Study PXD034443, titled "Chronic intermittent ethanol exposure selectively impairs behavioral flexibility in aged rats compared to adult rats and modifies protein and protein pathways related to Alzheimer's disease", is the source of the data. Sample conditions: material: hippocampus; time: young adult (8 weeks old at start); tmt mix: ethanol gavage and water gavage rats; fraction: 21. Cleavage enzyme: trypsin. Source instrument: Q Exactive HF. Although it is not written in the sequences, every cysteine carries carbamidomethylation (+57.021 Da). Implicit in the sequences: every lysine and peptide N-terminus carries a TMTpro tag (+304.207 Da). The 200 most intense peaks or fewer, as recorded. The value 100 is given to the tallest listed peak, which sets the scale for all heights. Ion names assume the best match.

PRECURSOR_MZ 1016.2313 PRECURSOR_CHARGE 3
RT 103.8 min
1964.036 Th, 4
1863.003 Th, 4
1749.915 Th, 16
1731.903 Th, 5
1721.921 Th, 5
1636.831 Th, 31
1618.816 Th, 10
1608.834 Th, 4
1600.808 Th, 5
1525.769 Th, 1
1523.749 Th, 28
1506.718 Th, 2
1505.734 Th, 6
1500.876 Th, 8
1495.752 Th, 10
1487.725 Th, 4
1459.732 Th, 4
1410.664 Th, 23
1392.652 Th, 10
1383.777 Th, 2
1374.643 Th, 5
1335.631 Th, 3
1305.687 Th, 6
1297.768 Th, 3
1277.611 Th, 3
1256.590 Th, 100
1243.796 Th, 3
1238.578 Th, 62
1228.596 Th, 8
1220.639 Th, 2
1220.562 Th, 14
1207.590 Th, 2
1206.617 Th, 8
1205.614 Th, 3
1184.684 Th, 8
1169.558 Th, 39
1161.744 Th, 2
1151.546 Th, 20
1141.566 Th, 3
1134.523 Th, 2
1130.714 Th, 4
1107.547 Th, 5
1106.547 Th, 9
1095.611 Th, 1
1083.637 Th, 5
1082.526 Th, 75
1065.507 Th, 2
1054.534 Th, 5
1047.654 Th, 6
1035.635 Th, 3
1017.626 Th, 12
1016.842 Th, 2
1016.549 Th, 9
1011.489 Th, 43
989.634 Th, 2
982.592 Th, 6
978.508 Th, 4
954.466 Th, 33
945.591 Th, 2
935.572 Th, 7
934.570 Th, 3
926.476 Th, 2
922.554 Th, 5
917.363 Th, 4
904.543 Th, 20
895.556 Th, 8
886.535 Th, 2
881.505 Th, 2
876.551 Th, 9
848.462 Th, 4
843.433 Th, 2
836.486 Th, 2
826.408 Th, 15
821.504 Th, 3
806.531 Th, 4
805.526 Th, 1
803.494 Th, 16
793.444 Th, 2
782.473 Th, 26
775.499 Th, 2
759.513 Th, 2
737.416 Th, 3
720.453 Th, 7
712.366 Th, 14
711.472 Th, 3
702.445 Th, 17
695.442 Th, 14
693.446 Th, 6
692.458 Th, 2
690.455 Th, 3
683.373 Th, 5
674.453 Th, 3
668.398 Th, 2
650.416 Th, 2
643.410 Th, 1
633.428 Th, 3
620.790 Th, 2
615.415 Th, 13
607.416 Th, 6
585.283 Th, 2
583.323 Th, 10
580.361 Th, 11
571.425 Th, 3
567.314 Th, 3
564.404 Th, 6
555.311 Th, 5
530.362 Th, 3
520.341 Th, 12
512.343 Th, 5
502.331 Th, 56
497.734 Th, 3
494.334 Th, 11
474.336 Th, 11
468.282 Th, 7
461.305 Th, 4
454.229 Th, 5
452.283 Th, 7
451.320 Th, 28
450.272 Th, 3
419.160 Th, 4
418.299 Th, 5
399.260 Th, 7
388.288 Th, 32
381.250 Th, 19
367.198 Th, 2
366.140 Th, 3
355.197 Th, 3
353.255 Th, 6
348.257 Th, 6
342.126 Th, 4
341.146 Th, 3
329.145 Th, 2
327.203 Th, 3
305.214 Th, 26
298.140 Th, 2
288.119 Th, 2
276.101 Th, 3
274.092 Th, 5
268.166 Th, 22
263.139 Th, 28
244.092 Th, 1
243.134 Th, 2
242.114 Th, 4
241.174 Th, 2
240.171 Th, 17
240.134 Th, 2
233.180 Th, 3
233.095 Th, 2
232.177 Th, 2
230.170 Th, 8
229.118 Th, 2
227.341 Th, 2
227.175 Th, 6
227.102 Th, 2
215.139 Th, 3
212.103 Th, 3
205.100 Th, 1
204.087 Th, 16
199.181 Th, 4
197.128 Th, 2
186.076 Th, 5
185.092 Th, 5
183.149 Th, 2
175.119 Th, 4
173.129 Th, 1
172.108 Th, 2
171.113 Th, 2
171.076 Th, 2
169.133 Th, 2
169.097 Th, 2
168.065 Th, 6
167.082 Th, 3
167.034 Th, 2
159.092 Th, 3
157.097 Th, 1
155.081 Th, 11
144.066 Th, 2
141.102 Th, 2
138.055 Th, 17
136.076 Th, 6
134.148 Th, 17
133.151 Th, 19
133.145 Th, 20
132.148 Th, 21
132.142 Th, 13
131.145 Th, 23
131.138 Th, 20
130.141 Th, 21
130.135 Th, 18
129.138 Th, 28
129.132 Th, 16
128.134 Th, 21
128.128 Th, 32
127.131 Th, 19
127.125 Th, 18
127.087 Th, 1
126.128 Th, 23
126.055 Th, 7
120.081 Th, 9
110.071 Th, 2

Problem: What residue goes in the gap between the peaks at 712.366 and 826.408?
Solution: The gap equals 114.042 and corresponds to asparagine (N), which has a residue mass of 114.043.

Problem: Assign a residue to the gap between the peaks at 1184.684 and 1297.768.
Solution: Subtraction gives 113.084, which matches the residue mass of leucine or isoleucine (L/I) (113.084).

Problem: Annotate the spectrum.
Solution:
F immonium 120.081
reporter 126.128
int(PG-CO) 127.087
reporter 127.125
reporter 127.131
reporter 128.128
reporter 128.134
reporter 129.132
reporter 129.138
reporter 130.135
reporter 130.141
reporter 131.138
reporter 131.145
reporter 132.142
reporter 132.148
reporter 133.145
reporter 133.151
reporter 134.148
int(PG) 155.081
int(SP-CO) 157.097
int(SP-H2O) 167.082
int(GI) 171.113
int(SP) 185.092
int(LT-H2O) 197.128
int(IL-CO) 199.181
int(LT) 215.139
int(IL) 227.175
int(SPG) 242.114
int(EN) 244.092
y2 263.139
int(PGI) 268.166
cleaved tag 305.214
int(SSPG) 329.145
int(SPGI) 355.197
int(PGIL) 381.250
b1 452.283
int(PGILI) 494.334
int(SK-H2O) 502.331
int(SK) 520.341
int(KP) 530.362
b2 583.323
int(PGILIL) 607.416
int(LSK-H2O) 615.415
int(LSK) 633.428
y3 695.442
b3 712.366
int(SLSK) 720.453
y4 782.473
b4 826.408
y5 895.556
a5 926.476
b5 954.466
y6 982.592
b6 1011.489
a7 1054.534
b7-NH3 1065.507
b7 1082.526
y7 1083.637
a8 1141.566
b8-H2O 1151.546
b8 1169.558
y8 1184.684
a9 1228.596
b9-H2O 1238.578
b9 1256.590
y9 1297.768
b10-H2O 1335.631
b21-H2O²⁺ 1383.777
b11-H2O 1392.652
b11 1410.664
a12 1495.752
b12-H2O 1505.734
b12-NH3 1506.718
b12 1523.749
a13 1608.834
b13-H2O 1618.816
b13 1636.831
a14 1721.921
b14-H2O 1731.903
b14 1749.915
b15 1863.003
b16 1964.036

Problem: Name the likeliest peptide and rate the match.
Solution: FMENQGASSPGILILTTSLSKPF
Estimated probability: 99%
Could also be: none